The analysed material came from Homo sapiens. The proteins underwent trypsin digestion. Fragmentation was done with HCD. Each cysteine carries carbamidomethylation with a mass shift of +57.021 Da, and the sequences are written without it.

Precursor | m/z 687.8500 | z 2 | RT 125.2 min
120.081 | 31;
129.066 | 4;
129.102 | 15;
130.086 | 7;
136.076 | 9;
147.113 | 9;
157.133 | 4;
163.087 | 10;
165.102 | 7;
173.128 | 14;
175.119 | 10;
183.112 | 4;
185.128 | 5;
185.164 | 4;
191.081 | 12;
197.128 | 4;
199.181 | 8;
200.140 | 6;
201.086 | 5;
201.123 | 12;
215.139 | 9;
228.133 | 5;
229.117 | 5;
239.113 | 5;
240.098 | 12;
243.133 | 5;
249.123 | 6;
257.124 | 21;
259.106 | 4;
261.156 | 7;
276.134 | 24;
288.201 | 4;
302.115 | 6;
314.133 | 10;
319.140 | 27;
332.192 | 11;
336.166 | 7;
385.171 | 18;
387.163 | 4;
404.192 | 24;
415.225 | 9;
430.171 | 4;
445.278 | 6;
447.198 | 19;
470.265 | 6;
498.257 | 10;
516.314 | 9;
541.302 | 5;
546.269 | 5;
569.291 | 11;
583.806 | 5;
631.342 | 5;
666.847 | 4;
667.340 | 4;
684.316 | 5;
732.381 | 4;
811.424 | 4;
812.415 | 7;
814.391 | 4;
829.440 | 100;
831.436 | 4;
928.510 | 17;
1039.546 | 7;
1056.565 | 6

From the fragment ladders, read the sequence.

Converting the precursor at m/z 687.8500 (2+) to neutral mass gives 1373.685 Da.

In the y series, reading runs from the C-terminus and begins at water plus a proton (19.018):
y1 147.113: +128.095 = K
y2 261.156: +114.043 = N
y3 332.192: +71.036 = A
y4 445.278: +113.086 = L/I
y5 516.314: +71.036 = A
y6 631.342: +115.028 = D
y8 829.440: +198.098 = a gap that could be P + T
y9 928.510: +99.070 = V
y10 1056.565: +128.055 = Q
Gap between the last y ion and the whole peptide (MH+): 318.13 = unidentified residues

The b ions, taken from the N-terminus, build up from a proton (1.007):
b1 191.081: +190.074 = F with the terminal +43.01
b2 319.140: +128.059 = Q
b3 447.198: +128.058 = Q
b4 546.269: +99.071 = V

Putting the steps together: [+43.0058]-FQQV[gap 198.098]DALANK. This is not a full sequence. Read L as L or I.

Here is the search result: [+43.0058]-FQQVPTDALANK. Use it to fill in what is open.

198.098 Da is PT, whose residues add up to 198.100.
Peptide mass: 1373.694 Da (calculated).

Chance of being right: 0.99
Identified fragments: 829.440 [y8], 120.081 [imm. F], 319.140 [b2], 257.124 [int(QQ)], 447.198 [b3], 385.171 [int(PTDA)], 928.510 [y9], 129.102 [y1-H2O], 191.081 [b1], 569.291 [int(PTDALA)], 332.192 [y3], 498.257 [int(PTDAL)], 163.087 [a1], 314.133 [int(PTD)], 516.314 [y5], 415.225 [y8++], 147.113 [y1], 812.415 [y8-NH3], 261.156 [y2], 1039.546 [y10-NH3], 130.086 [y1-NH3], 445.278 [y4], 200.140 [int(QV-CO)], 1056.565 [y10], 302.115 [b2-NH3], 631.342 [y6], 546.269 [b4], 185.128 [int(AL)], 228.133 [int(QV)], 583.806 [y11-H2O++], 157.133 [int(AL-CO)], 811.424 [y8-H2O], 197.128 [int(VP)], 430.171 [b3-NH3]